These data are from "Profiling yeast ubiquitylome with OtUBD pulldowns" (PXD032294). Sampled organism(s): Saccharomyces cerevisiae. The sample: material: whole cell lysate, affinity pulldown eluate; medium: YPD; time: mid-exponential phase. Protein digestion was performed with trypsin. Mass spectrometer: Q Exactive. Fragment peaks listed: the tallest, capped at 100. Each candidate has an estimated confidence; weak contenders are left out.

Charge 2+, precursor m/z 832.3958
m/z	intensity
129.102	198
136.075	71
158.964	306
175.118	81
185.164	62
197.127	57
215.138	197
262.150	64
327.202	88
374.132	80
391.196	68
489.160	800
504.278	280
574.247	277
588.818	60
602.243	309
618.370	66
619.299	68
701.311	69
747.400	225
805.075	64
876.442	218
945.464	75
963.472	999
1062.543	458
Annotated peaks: 175.118 -> y(1) +R; 262.150 -> y(2) +S; 504.278 -> y(4) +EI; 619.299 -> y(5) +D; 747.400 -> y(6) +K; 876.442 -> y(7) +E; 963.472 -> y(8) +S; 1062.543 -> y(9) +V; 374.132 -> b(3) +[Gln->pyro-Glu]-QFD; 489.160 -> b(4) +D; 602.243 -> b(5) +L; 701.311 -> b(6) +V; 945.464 -> y(8)-H2O; 574.247 -> a(5)
Rank 1: [Gln->pyro-Glu]-QFDDLVSEKDEISR
Conf.: 99%
Mass error: +2.0 ppm
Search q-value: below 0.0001
Protein match: Myosin-1 (MYO1, P08964)